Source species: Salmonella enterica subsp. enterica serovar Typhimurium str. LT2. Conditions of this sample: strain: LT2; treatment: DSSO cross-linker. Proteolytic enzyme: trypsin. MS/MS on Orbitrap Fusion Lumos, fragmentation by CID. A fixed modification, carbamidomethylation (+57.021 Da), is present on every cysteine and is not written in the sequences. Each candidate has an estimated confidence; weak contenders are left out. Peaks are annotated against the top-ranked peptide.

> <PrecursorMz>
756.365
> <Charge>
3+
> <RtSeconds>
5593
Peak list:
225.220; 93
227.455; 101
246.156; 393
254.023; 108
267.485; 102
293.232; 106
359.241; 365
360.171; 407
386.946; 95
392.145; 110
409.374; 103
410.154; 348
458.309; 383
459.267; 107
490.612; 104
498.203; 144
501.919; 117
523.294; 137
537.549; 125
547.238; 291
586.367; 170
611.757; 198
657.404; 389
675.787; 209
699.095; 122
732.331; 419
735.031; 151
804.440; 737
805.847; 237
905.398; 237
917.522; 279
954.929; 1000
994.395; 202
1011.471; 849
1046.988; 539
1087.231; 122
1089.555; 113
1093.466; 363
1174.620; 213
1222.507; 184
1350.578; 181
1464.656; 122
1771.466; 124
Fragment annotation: none
ID: no confident match
Observed mass: 2266.073 Da